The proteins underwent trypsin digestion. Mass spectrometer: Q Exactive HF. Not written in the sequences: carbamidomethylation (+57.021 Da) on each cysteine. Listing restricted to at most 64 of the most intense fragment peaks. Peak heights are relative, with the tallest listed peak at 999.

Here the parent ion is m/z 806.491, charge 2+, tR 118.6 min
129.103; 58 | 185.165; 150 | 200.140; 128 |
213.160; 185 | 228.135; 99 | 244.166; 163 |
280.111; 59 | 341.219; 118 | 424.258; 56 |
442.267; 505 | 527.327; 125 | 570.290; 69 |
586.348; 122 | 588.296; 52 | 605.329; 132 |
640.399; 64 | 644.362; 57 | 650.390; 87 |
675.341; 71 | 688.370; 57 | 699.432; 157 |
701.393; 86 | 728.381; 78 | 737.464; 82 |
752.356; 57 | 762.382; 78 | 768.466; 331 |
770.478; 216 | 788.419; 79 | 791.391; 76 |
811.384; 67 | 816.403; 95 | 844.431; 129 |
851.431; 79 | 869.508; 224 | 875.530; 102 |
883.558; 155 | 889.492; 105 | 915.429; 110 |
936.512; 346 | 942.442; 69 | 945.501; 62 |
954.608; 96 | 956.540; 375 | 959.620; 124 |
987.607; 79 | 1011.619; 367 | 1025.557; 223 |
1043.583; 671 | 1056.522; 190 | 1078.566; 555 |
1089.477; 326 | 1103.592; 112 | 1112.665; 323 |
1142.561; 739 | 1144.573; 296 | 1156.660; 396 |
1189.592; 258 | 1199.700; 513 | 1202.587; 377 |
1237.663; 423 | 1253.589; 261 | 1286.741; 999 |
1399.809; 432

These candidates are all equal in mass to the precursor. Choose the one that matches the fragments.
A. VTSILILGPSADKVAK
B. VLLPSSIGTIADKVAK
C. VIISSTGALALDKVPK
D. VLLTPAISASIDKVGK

C

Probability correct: 99%
Ions assigned: y2 = 244.166, y5 = 586.348, y6 = 699.432, y7 = 770.478, y8 = 883.558, y9 = 954.608, y10 = 1011.619, y11 = 1112.665, y12 = 1199.700, y13 = 1286.741, y14 = 1399.809, b2 = 213.160, y1-H2O = 129.103, a2 = 185.165